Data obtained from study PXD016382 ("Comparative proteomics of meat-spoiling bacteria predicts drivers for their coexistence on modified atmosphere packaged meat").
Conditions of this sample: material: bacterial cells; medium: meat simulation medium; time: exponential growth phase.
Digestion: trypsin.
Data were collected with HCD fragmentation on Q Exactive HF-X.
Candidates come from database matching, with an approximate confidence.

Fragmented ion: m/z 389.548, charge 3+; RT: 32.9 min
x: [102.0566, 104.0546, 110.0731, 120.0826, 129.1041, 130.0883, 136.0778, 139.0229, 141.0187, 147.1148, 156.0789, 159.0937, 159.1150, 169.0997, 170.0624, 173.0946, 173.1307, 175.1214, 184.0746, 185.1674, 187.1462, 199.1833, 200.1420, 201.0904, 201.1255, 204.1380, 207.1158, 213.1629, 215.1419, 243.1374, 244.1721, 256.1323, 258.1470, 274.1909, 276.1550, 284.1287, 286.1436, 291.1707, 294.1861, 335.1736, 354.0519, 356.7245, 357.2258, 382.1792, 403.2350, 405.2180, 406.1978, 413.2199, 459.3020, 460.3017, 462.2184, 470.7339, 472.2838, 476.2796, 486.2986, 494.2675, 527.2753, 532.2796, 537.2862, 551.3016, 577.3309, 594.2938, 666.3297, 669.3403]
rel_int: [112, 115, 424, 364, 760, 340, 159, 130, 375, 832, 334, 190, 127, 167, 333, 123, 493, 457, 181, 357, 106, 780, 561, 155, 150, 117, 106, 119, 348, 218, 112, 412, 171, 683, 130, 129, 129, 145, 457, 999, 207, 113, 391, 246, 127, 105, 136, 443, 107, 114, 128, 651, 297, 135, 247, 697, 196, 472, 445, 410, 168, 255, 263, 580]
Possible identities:
1. LIDGVHEEVR (confidence 0.99)
Modified residues: none
Calculated mass: 1165.6091 Da
Bond coverage: 8 of 9
From protein: ABC transporter ATP-binding protein (RAK27_02125, A0AAW9JZ84)
Residues: 343-352
Observed mass: 1165.622 Da
Assigned peaks: 102.0566 [imm(E)]; 110.0731 [imm(H)]; 175.1214 [y1]; 199.1833 [a2]; 274.1909 [y2]; 286.1436 [internal IDG]; 335.1736 [y5++]; 403.2350 [y3]; 413.2199 [y7++]; 462.2184 [y8-NH3++]; 470.7339 [y8++]; 527.2753 [y9++]; 532.2796 [y4]; 669.3403 [y5]